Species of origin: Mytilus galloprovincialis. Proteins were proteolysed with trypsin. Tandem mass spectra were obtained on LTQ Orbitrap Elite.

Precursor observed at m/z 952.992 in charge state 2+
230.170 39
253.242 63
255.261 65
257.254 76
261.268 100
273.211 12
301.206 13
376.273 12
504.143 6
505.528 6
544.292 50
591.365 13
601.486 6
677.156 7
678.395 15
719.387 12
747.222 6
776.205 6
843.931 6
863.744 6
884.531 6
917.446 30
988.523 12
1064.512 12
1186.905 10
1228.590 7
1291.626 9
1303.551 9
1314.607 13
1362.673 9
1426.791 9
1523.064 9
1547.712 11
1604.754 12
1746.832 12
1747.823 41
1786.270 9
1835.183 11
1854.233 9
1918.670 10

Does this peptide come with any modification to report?
Yes: a TMT 6/10/11-plex tag on the N-terminus and a TMT 6/10/11-plex tag on K13.

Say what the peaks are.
[(376.273, "y(1)"), (591.365, "y(3)"), (678.395, "y(4)"), (988.523, "y(6)"), (1604.754, "y(12)"), (301.206, "b(1)"), (544.292, "b(3)"), (917.446, "b(7)"), (1064.512, "b(8)"), (1314.607, "b(10)"), (273.211, "a(1)"), (230.170, "cleaved tag")]

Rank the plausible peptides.
- (tmt)-AQDASQSFYSSQK(tmt): 99%

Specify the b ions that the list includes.
b1, b3, b7, b8 and b10.

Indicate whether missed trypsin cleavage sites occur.
The peptide contains none.

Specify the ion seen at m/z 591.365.
m/z 591.365 is labelled y(3), which refers to the last 3 residues (SQK), charge 1+.

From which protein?
Heat shock protein 90kDa beta (MGAL_10B072105, A0A8B6BR27), residues 678 to 690; the same sequence is also encoded elsewhere (other genes: 1).